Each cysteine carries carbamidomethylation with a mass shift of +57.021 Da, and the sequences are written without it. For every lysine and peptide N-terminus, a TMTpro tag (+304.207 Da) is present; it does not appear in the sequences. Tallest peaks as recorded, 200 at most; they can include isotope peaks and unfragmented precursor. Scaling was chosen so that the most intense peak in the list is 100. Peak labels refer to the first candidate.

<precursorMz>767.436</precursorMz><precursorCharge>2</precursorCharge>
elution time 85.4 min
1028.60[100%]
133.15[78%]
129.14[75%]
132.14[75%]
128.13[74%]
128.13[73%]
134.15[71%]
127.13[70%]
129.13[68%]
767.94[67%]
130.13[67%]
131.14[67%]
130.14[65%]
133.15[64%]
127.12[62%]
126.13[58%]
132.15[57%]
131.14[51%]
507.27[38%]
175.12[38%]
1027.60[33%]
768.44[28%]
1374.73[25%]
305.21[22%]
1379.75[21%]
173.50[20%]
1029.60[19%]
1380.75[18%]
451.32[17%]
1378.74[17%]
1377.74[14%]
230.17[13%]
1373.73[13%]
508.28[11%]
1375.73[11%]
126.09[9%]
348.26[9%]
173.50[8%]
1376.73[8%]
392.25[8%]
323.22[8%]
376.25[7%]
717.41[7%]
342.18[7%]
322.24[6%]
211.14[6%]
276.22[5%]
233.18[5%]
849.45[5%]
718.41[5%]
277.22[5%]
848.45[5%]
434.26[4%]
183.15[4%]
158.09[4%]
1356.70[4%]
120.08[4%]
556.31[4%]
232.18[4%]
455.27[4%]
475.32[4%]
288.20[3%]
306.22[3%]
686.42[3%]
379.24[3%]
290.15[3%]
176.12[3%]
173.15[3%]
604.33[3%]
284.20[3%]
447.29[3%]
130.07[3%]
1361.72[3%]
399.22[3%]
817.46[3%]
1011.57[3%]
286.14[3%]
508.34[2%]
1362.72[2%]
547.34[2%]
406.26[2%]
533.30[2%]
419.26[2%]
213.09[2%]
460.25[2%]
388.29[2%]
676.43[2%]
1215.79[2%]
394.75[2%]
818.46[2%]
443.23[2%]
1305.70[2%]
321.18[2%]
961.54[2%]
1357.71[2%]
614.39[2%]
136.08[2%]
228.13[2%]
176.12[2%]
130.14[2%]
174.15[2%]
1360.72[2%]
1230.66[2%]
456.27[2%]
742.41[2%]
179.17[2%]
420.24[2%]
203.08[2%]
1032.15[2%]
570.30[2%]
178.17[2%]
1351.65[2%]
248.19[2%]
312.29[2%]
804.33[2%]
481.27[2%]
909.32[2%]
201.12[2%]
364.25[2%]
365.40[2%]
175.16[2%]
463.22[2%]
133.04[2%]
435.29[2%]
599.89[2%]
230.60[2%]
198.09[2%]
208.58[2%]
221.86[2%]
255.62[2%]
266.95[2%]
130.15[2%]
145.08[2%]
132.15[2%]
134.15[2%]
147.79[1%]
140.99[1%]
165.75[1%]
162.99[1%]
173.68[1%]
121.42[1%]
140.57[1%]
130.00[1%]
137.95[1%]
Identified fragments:
- tag reporter, 126.13
- tag reporter, 127.12
- tag reporter, 127.13
- tag reporter, 128.13
- tag reporter, 128.13
- tag reporter, 129.13
- tag reporter, 129.14
- tag reporter, 130.13
- tag reporter, 130.14
- tag reporter, 130.14
- tag reporter, 130.15
- tag reporter, 131.14
- tag reporter, 131.14
- tag reporter, 132.14
- tag reporter, 132.15
- tag reporter, 132.15
- tag reporter, 133.15
- tag reporter, 133.15
- tag reporter, 134.15
- tag reporter, 134.15
- y1-NH3, 158.09
- y1, 175.12
- y1 13C, 176.12
- cleaved tag, 305.21
- cleaved tag 13C, 306.22
- int. PIM, 342.18
- a1, 364.25
- b1, 392.25
- int. PIML, 455.27
- int. PIML 13C, 456.27
- b2, 507.27
- b2 13C, 508.28
- b3, 604.33
- b4, 717.41
- b4 13C, 718.41
- b5, 848.45
- b6, 961.54
Proposed peptide: SDPIMLLRER (0.90)
Modified residues: only the fixed ones | Calculated mass: 1532.8669 Da | Bond coverage: 7 of 9 | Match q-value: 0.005 | Species: Rattus norvegicus | Order not shown by the fragments: L7-E9

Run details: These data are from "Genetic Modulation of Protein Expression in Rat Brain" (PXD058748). The sample was taken from Rattus norvegicus. Sample conditions: material: whole brain. Peptides were produced with trypsin as the protease. Instrument used: Orbitrap Fusion. Fragmentation used: HCD.